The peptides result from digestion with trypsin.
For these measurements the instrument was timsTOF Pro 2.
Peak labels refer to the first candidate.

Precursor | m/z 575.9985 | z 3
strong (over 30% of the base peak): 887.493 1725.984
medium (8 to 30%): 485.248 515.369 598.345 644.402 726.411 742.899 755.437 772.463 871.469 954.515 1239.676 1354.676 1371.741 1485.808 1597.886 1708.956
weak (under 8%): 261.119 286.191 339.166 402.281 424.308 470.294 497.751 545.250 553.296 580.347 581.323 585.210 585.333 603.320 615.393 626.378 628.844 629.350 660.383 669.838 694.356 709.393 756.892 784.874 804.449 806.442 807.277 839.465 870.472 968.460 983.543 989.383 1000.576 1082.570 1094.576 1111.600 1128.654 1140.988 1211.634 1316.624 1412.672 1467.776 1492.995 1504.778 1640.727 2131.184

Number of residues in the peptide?
Length: 14 residues.

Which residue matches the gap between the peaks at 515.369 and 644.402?
Gap of 129.033 observed, consistent with residue mass 129.043 for glutamate (E).

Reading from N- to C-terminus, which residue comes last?
Arginine (R)

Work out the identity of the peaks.
* 1725.98 = precursor
* 887.49 = y7
* 755.44 = y6-NH3
* 644.40 = y5
* 1597.89 = y13
* 742.90 = y12++
* 772.46 = y6
* 515.37 = y4
* 726.41 = b6
* 1371.74 = y11
* 598.35 = b5
* 954.52 = b8
* 1239.68 = y10-NH3
* 1354.68 = y11-NH3
* 1111.60 = y9-NH3
* 1467.78 = y12-NH3
* 402.28 = y3
* 709.39 = b6-NH3
* 581.32 = b5-NH3
* 1000.58 = y8
* 470.29 = b4
* 983.54 = y8-NH3
* 1128.65 = y9
* 870.47 = y7-NH3
* 628.84 = y10++
* 286.19 = y2-NH3
* 1082.57 = b9
* 580.35 = b5-H2O
* 1211.63 = b10

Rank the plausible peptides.
1. KLLDQQLDQELVKR: very high, 99%